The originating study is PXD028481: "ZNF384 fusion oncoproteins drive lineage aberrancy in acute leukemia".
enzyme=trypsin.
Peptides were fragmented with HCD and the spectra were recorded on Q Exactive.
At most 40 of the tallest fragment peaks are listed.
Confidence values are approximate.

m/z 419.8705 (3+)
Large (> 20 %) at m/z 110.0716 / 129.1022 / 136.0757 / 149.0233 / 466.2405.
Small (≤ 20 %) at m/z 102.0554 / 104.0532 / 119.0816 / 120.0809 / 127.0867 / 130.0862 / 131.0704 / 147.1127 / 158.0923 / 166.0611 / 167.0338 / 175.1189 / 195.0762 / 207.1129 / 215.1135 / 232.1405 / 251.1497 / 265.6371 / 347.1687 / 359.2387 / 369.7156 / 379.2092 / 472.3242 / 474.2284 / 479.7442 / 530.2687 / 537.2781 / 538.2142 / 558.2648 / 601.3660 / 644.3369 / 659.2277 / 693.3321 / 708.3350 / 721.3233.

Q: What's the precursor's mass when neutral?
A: Using (m/z − 1.00728) × 3, the mass is 1256.590 Da.

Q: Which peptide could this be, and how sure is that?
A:
1. SGERGAYASFGR: 99%

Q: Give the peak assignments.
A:
m/z 102.0554: imm E
m/z 120.0809: imm F
m/z 136.0757: imm Y
m/z 158.0923: y_1-NH3+
m/z 175.1189: y_1+
m/z 215.1135: y_2-NH3+
m/z 232.1405: y_2+
m/z 379.2092: y_3+
m/z 466.2405: y_4+
m/z 530.2687: a_6+
m/z 537.2781: y_5+
m/z 558.2648: b_6+
m/z 693.3321: a_7+
m/z 721.3233: b_7+

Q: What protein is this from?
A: Transcription factor E2-alpha (TCF3, P15923), residues 102 to 113.

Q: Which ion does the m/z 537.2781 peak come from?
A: That's y_5+ at m/z 537.2781, in other words the last 5 residues (ASFGR), charge 1+.

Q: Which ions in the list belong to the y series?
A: y1, y2, y3, y4 and y5.

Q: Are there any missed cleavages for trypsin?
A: Yes; the enzyme missed 1, after R4.